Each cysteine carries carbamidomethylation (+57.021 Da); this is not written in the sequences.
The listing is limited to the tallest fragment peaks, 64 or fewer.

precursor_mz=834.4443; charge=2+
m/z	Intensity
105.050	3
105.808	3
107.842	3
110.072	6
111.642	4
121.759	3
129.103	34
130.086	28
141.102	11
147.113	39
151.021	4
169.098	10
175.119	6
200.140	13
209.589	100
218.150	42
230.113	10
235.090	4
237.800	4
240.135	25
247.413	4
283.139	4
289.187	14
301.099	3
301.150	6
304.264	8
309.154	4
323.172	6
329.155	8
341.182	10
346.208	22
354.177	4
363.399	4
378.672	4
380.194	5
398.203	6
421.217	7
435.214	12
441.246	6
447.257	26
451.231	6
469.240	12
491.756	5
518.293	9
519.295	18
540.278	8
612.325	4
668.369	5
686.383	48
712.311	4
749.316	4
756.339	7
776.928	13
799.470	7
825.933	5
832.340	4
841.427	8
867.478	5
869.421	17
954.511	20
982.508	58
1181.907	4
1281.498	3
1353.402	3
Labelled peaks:
147.113 → y1
218.150 → y2
289.187 → y3
346.208 → y4
447.257 → y5
518.293 → y6
686.383 → y8
799.470 → y9
776.928 → y17 2+
329.155 → b3
756.339 → b8
869.421 → b9
435.214 → b9 2+
982.508 → b10
491.756 → b10 2+
540.278 → b11 2+
129.103 → y1-H2O
130.086 → y1-NH3
200.140 → y2-H2O
668.369 → y8-H2O
841.427 → a9
954.511 → a10
825.933 → prec-NH3 2+
141.102 → internal PA-CO
169.098 → internal PA
230.113 → internal ATG
240.135 → internal PAA
301.150 → internal AATG
341.182 → internal PAAT
398.203 → internal PAATG
469.240 → internal PAATGA
Assignment: DGRGAGQNIIPAATGAAK
How sure: 0.99
Mods: none; Elemental formula: C69H118N24O24; Share of listed intensity explained: 68%; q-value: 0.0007

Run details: The biological source of the sample is Macrostomum lignano. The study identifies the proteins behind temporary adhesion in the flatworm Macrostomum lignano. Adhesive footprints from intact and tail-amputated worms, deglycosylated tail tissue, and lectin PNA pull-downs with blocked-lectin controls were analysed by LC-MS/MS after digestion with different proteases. Experimental condition: strain: DV1. The proteins underwent trypsin digestion. Measured on Q Exactive (HCD).